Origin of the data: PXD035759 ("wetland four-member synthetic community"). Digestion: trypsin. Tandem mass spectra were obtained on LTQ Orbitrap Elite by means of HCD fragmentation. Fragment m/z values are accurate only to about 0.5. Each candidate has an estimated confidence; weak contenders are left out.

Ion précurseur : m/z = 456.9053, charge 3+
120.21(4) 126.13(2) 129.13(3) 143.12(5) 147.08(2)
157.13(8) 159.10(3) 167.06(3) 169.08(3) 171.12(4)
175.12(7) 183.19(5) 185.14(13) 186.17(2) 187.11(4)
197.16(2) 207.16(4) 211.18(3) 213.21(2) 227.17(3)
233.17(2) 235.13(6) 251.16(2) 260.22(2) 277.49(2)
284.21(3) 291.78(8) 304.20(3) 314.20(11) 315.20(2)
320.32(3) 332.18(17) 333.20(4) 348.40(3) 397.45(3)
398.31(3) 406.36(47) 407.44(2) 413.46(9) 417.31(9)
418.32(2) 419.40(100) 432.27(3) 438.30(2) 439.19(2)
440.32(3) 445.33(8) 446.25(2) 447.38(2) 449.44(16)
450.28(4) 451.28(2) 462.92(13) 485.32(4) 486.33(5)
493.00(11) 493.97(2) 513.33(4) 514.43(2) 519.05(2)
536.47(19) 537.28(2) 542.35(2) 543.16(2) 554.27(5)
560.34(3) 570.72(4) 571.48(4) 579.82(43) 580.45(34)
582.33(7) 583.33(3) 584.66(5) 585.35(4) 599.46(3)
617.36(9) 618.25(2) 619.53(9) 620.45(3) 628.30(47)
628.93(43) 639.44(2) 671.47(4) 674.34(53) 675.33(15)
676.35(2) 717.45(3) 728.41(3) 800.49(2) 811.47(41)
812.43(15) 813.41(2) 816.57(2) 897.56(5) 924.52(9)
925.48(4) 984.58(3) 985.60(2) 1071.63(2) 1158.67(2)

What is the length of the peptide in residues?
The peptide has 12 residues.

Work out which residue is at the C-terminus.
R, that is, arginine.

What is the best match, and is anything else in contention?
IPSFIHGGQQER
Conf.: 99%

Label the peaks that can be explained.
- 120.21: imm(F)
- 157.13: y1-H2O
- 175.12: y1
- 183.19: a2
- 211.18: b2
- 304.20: y2
- 348.40: b6(2+)
- 406.36: y7(2+)
- 417.31: a4
- 419.40: y11(3+)
- 432.27: y3
- 445.33: b4
- 446.25: b4 13C
- 462.92: y8(2+)
- 536.47: y9(2+)
- 542.35: y4-H2O
- 560.34: y4
- 579.82: y10(2+)
- 617.36: y5
- 618.25: y5 13C
- 619.53: y11-H2O(2+)
- 628.30: y11(2+)
- 674.34: y6
- 675.33: y6 13C
- 811.47: y7
- 812.43: y7 13C
- 924.52: y8
- 925.48: y8 13C
- 1071.63: y9
- 1158.67: y10

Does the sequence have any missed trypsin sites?
The peptide contains none.

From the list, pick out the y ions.
y1, y2, y3, y4, y5, y6, y7, y8, y9, y10 and y11.

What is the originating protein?
Cysteine desulfurase IscS (iscS, B8I3D7, Ruminiclostridium cellulolyticum), residues 222 to 233.

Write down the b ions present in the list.
b2, b4 and b6.